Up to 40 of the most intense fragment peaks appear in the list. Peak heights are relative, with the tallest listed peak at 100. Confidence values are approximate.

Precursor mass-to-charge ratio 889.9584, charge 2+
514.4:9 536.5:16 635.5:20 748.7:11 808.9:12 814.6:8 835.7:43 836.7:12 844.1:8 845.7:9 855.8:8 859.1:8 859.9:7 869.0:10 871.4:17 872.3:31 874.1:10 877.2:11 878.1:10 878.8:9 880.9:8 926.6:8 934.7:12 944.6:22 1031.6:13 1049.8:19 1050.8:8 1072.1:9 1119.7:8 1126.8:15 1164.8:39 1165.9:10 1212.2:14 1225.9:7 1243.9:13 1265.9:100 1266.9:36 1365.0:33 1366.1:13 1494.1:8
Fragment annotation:
  514.4 b5
  536.5 y4
  635.5 y5
  748.7 y6
  835.7 y7
  836.7 y7 iso1
  845.7 b8
  926.6 b9-H2O
  934.7 y8
  944.6 b9
  1031.6 b10
  1049.8 y9
  1050.8 y9 iso1
  1126.8 b11-H2O
  1164.8 y10
  1165.9 y10 iso1
  1225.9 b12-H2O
  1243.9 b12
  1265.9 y11
  1266.9 y11 iso1
  1365.0 y12
  1366.1 y12 iso1
  1494.1 y13
Best match: DGLEVTDDVSIVEFLK, confident, 99%
Modifications: none
Chemical formula: C79H127N17O29
Theoretical neutral mass: 1777.8986 Da
Mass error: +2.1 ppm
Matched intensity: 72%
Backbone bonds with an ion: 10 of 15
Order taken from the database: D1-L3, E13-K16

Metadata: The biological material was derived from Selaginella moellendorffii. Experimental condition: run type: fraction series; material: green tissue; extract: native protein extract, size exclusion chromatography; fraction: SEC fraction 23. Protease for the digest: trypsin. Spectra from Orbitrap Fusion Lumos. Fragments were measured at unit resolution, so match them within 0.5 m/z.